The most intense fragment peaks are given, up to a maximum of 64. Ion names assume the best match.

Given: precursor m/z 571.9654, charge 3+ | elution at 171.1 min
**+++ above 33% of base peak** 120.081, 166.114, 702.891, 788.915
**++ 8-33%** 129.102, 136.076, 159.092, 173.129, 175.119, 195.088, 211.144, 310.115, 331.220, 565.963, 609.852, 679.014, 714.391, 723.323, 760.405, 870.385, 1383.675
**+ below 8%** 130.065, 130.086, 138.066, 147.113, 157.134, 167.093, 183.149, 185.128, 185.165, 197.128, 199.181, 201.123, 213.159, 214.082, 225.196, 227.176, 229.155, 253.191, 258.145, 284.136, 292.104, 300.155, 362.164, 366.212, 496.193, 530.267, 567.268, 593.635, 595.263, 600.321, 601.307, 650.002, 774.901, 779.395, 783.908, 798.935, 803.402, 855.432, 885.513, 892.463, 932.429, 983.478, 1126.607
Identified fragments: 175.119 y1 | 331.220 y2 | 166.114 y2++ | 366.212 y6++ | 609.852 y10++ | 702.891 y11++ | 760.405 y12++ | 788.915 y13++ | 195.088 b2 | 310.115 b3 | 496.193 b4 | 595.263 b5 | 723.323 b6 | 362.164 b6++ | 870.385 b7 | 983.478 b8 | 1383.675 b12 | 530.267 y4-NH3 | 600.321 y5-H2O | 601.307 y5-NH3 | 714.391 y6-NH3 | 292.104 b3-H2O | 167.093 a2 | 567.268 a5 | 565.963 p-H2O+++ | 157.134 LA-CO internal | 185.128 LA internal | 199.181 LL-CO internal | 227.176 LL internal | 120.081 Imm-F | 159.092 Imm-W
Call: HGDWVQFLLATDRR (near certain, 99%)
Chemical formula: C77H116N24O21
Theoretical neutral mass: 1712.8747 Da
Precursor error: -0.2 ppm
Bonds covered: 10 of 13
Observed mass: 1712.874 Da

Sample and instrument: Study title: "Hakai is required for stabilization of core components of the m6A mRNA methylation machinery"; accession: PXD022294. Sample from Drosophila melanogaster. Sample conditions: strain: S2R+; material: cells; genotype: control knockdown (lacZ dsRNA). Enzymatic digestion was performed using trypsin. The spectra come from Q Exactive Plus, and fragmentation was by HCD.